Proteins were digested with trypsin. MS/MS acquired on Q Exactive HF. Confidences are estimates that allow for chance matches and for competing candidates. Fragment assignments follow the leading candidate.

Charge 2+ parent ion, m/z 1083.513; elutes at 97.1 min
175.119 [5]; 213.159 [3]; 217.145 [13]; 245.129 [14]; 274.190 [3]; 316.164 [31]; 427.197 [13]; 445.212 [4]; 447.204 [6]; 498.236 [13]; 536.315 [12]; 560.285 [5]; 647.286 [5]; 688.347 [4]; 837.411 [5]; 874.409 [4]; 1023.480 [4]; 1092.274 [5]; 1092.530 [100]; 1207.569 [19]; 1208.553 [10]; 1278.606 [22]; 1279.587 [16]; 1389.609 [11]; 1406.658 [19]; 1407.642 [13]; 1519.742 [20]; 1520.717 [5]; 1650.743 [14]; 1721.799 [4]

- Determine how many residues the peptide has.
  20 residues.

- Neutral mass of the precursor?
  The expression (m/z − 1.00728) × 2 evaluates to 2165.011 Da.

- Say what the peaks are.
  175.119  y1
245.129  int PF
274.190  y2
316.164  int APF
427.197  b4-H2O
445.212  b4
447.204  int PFAM
498.236  b5-H2O
536.315  y4
647.286  b6
688.347  int PFAMLQ
837.411  y7
1092.530  y10
1207.569  y11
1278.606  y12
1389.609  y13-NH3
1406.658  y13
1519.742  y14
1721.799  y16

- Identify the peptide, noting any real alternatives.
  EAPFAMLQADPASGEDYVVR
Est. probability: 0.99

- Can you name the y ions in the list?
  y1, y2, y4, y7, y10, y11, y12, y13, y14 and y16.